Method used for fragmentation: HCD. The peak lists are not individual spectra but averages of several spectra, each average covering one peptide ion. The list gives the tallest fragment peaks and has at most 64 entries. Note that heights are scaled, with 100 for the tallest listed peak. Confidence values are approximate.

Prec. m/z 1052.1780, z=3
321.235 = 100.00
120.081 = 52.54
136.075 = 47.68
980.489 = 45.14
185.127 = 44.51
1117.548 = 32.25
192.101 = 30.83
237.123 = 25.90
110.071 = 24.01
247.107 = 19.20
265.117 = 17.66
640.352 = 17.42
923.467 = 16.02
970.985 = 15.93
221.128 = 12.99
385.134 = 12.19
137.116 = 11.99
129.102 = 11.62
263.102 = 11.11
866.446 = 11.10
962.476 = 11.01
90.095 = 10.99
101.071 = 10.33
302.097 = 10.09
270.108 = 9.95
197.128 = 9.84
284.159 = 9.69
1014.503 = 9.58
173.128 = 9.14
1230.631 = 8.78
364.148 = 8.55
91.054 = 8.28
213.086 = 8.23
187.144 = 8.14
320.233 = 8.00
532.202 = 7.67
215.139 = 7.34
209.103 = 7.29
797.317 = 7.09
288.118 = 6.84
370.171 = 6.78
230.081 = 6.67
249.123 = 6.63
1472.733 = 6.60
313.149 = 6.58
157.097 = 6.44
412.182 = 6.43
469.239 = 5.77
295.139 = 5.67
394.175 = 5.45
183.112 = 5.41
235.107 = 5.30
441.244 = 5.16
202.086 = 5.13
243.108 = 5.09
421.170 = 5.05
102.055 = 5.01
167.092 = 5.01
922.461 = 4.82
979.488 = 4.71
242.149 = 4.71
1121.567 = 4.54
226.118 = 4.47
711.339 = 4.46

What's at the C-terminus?
Arginine (R)

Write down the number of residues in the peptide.
Peptide length = 29 residues.

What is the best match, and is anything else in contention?
YTFDGETVTLSPSQGVNQLHGGPEGFDK[+8.0142]R[+10.0083]
Est. probability: 99%

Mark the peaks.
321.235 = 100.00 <y2>
120.081 = 52.54 <immonium F>
136.075 = 47.68 <immonium Y>
980.489 = 45.14 <y9>
185.127 = 44.51 <y1>
1117.548 = 32.25 <y10>
192.101 = 30.83 <n/a>
237.123 = 25.90 <a2>
110.071 = 24.01 <immonium H>
247.107 = 19.20 <b2-H2O>
265.117 = 17.66 <b2>
640.352 = 17.42 <y5>
923.467 = 16.02 <y8>
970.985 = 15.93 <y18++>
221.128 = 12.99 <int. TF-CO>
385.134 = 12.19 <n/a>
137.116 = 11.99 <n/a>
129.102 = 11.62 <int. GV-CO>
263.102 = 11.11 <int. FD>
866.446 = 11.10 <y7>
962.476 = 11.01 <y9-H2O>
90.095 = 10.99 <n/a>
101.071 = 10.33 <immonium Q>
302.097 = 10.09 <int. DGE>
270.108 = 9.95 <int. GET-H2O>
197.128 = 9.84 <int. TL-H2O>
284.159 = 9.69 <n/a>
1014.503 = 9.58 <y19++>
173.128 = 9.14 <n/a>
1230.631 = 8.78 <y11>
364.148 = 8.55 <int. TFD>
91.054 = 8.28 <n/a>
213.086 = 8.23 <n/a>
187.144 = 8.14 <int. TL-CO>
320.233 = 8.00 <n/a>
532.202 = 7.67 <n/a>
215.139 = 7.34 <int. TL>
209.103 = 7.29 <n/a>
797.317 = 7.09 <n/a>
288.118 = 6.84 <int. GET>
370.171 = 6.78 <int. PSQG>
230.081 = 6.67 <n/a>
249.123 = 6.63 <int. TF>
1472.733 = 6.60 <y13>
313.149 = 6.58 <int. PSQ>
157.097 = 6.44 <int. GV>
412.182 = 6.43 <b3>
469.239 = 5.77 <int. PSQGV>
295.139 = 5.67 <int. PSQ-H2O>
394.175 = 5.45 <b3-H2O>
183.112 = 5.41 <n/a>
235.107 = 5.30 <int. FD-CO>
441.244 = 5.16 <n/a>
202.086 = 5.13 <n/a>
243.108 = 5.09 <int. NQ>
421.170 = 5.05 <int. TFDG>
102.055 = 5.01 <immonium E>
167.092 = 5.01 <n/a>
922.461 = 4.82 <y17++>
979.488 = 4.71 <n/a>
242.149 = 4.71 <int. QL>
1121.567 = 4.54 <y21++>
226.118 = 4.47 <n/a>
711.339 = 4.46 <n/a>

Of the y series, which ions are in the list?
y1, y2, y5, y7, y8, y9, y10, y11, y13, y17, y18, y19 and y21.

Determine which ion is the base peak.
m/z: 321.235 | Ion: y2 | Description: the last 2 residues (KR), charge 1+

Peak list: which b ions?
b2 and b3.

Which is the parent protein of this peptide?
Aldose 1-epimerase (galM, P0A9C3), residues 85 to 113.